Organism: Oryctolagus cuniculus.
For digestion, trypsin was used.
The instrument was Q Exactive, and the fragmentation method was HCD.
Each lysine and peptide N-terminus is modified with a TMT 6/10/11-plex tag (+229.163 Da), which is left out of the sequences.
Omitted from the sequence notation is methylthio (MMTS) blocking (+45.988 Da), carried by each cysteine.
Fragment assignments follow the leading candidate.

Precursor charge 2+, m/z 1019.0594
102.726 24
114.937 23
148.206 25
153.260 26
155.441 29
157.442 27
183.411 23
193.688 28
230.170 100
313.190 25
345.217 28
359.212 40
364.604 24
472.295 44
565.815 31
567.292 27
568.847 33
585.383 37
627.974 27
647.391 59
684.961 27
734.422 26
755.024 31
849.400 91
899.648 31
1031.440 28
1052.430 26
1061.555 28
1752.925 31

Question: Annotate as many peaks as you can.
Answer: {"230.17": "tag ion", "359.21": "b_1", "472.30": "b_2", "585.38": "b_3", "647.39": "y_4", "734.42": "y_5", "849.40": "b_5", "1061.56": "b_7"}

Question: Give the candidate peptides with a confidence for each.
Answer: {"ELLCDLVEISPSSK": "99%"}

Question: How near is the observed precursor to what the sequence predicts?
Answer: The calculated m/z is 1019.0542, so the error is +5.1 ppm.

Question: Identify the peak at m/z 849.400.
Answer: mz=849.400; ion=b_5; description=the first 5 residues (ELLCD), charge 1+